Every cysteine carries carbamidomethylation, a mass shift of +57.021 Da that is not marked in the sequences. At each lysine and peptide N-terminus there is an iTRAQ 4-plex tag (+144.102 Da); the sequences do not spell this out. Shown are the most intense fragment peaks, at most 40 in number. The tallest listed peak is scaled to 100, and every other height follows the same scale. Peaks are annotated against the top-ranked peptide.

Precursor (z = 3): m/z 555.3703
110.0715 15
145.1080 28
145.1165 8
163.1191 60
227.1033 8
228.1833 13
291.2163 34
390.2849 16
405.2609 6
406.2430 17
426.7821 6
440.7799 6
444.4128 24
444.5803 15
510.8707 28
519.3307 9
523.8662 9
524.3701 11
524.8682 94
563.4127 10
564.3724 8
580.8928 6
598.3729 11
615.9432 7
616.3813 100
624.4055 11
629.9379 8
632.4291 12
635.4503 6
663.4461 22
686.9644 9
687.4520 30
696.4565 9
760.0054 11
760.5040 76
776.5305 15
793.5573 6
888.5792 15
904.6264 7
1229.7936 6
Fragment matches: 291.2163 = y1; 406.2430 = y2; 519.3307 = y3; 616.3813 = y4; 888.5792 = y5; 624.4055 = y8++; 564.3724 = b2; 663.4461 = b3; 776.5305 = b4; 524.8682 = b5++; 629.9379 = b7++; 687.4520 = b8++; 598.3729 = y4-H2O; 1229.7936 = y8-H2O; 635.4503 = a3; 632.4291 = internal FVIK
Suggested sequence: KFVIKPIDK
Conf.: 0.99
Mods: only the fixed ones
Molecular formula: C69[13C]12H138N16[15N]4O16
Calculated mass: 1663.0884 Da
Error: +0.4 ppm
Cleavages seen: 8 of 8
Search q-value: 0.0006
Neutral mass: 1663.089 Da

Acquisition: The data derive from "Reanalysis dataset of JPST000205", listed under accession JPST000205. The sample material stems from Homo sapiens. Conditions of this sample: strain: HCT116; material: cells; health: colorectal cancer; itraq mix: metastatic clone (116, 117) vs non-metastatic parent clone (114, 115). Proteolysis was carried out with trypsin. The instrument used was LTQ Orbitrap Velos.